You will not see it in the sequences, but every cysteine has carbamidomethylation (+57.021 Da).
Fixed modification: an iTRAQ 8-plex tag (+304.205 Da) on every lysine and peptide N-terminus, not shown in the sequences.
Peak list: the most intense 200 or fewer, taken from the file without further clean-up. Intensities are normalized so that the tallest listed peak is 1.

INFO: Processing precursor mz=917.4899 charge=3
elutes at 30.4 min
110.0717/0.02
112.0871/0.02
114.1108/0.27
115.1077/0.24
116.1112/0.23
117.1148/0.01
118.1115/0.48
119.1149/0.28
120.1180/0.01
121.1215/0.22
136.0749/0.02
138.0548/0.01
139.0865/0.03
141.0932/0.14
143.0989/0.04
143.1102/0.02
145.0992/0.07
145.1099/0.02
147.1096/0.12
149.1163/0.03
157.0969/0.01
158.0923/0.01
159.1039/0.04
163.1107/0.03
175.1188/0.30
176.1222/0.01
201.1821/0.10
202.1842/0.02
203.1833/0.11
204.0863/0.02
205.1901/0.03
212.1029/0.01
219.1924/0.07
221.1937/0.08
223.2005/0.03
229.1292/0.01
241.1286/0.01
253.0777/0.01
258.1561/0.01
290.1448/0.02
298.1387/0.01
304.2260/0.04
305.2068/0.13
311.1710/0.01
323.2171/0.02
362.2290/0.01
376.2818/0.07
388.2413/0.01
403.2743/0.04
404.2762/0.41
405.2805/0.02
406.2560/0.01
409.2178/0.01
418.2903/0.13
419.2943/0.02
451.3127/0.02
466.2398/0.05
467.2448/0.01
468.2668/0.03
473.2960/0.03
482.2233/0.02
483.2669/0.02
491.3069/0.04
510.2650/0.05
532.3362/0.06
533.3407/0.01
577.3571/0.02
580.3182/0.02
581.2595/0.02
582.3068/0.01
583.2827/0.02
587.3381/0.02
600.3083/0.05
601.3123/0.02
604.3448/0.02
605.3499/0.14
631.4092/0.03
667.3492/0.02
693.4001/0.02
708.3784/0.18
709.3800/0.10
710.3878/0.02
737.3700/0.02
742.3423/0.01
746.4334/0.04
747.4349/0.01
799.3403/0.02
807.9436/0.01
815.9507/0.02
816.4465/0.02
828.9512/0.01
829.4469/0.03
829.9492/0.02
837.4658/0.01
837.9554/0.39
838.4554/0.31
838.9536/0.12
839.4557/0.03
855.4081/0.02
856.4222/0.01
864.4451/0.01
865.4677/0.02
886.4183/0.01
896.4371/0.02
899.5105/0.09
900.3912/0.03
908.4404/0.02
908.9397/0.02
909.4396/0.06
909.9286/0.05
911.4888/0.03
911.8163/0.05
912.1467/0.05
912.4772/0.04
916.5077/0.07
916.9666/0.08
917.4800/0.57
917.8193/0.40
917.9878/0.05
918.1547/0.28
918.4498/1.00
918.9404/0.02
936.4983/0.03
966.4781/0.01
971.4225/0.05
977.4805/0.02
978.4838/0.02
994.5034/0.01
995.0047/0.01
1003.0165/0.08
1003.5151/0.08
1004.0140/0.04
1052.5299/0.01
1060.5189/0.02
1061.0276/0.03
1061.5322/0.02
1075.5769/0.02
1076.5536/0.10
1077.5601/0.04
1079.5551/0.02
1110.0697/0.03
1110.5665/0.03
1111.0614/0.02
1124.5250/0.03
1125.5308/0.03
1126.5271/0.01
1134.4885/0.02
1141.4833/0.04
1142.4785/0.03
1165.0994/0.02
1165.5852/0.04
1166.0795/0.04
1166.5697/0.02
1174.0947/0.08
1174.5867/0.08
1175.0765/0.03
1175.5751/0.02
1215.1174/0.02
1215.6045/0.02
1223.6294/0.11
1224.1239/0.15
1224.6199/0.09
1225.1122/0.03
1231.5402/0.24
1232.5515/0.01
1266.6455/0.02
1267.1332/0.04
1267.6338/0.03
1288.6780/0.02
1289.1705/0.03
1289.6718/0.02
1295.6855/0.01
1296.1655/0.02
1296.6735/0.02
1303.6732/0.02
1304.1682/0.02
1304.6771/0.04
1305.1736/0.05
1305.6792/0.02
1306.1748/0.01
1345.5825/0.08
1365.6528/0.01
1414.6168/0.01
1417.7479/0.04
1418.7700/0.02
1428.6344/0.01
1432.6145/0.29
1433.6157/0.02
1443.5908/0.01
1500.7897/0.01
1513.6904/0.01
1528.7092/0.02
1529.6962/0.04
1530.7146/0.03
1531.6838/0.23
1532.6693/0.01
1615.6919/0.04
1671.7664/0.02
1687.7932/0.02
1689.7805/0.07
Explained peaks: 175.1188 = y1 +R | 290.1448 = y2 +D | 600.3083 = y5 +PNV | 737.3700 = y6 +H | 966.4781 = y8 +QT | 1079.5551 = y9 +L | 1417.7479 = y12 +PIQ | 837.9554 = y14++ +TR | 1003.0165 = y17++ +NTD | 1060.5189 = y18++ +D | 1110.0697 = y19++ +V | 1174.0947 = y20++ +Q | 404.2762 = b1 +V | 532.3362 = b2 +Q | 631.4092 = b3 +V | 746.4334 = b4 +D | 1076.5536 = b7 +NTD | 667.3492 = b9++ +TR | 1288.6780 = b20++ | 158.0923 = y1-NH3 | 582.3068 = y5-H2O | 583.2827 = y5-NH3 | 1303.6732 = y11-NH3 | 828.9512 = y14-H2O++ | 829.4469 = y14-NH3++ | 994.5034 = y17-NH3++ | 1165.0994 = y20-H2O++ | 1165.5852 = y20-NH3++ | 376.2818 = a1 | 911.4888 = p-H2O+++ | 917.4800 = p+++ | 311.1710 = int. PNV | 110.0717 = H immonium | 112.0871 = R-NH3 immonium | 114.1108 = reporter | 115.1077 = reporter | 116.1112 = reporter | 117.1148 = reporter | 118.1115 = reporter | 119.1149 = reporter | 120.1180 = reporter | 121.1215 = reporter | 176.1222 = y1 isotope | 405.2805 = b1 isotope | 533.3407 = b2 isotope | 601.3123 = y5 isotope | 747.4349 = b4 isotope | 829.9492 = y14-NH3++ isotope | 838.4554 = y14++ isotope | 838.9536 = y14++ 2nd isotope | 839.4557 = y14++ 3rd isotope | 911.8163 = p-H2O+++ isotope | 912.1467 = p-H2O+++ 2nd isotope | 912.4772 = p-H2O+++ 3rd isotope | 917.8193 = p+++ isotope | 918.1547 = p+++ 2nd isotope | 995.0047 = y17-NH3++ isotope | 1003.5151 = y17++ isotope | 1004.0140 = y17++ 2nd isotope | 1061.0276 = y18++ isotope | 1061.5322 = y18++ 2nd isotope | 1077.5601 = b7 isotope | 1110.5665 = y19++ isotope | 1111.0614 = y19++ 2nd isotope | 1166.0795 = y20-NH3++ isotope | 1174.5867 = y20++ isotope | 1289.1705 = b20++ isotope | 1289.6718 = b20++ 2nd isotope
Putative IDs:
#1 VQVDNTDTRPIQLQTHPNVDR, probability 99%
Chemical formula: C109[13C]7H192N37[15N]O39 | Monoisotopic mass: 2749.4414 Da | Precursor error: +2.3 ppm | Matched intensity: 49% | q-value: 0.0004 | Source protein: Coatomer subunit delta (C7M84_024141, A0A423U1U4) | Residues: 321-341 | Order not fixed by the main ion series: N5-D7, T8-R9, P10-Q12, Q14-T15, P17-V19

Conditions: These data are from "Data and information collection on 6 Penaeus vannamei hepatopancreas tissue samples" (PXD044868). Species sampled: Penaeus vannamei. Experimental condition: material: hepatopancreas; treatment: white spot syndrome virus infection; time: 12 h post infection. The protease used was trypsin. Analysis was carried out on Q Exactive HF.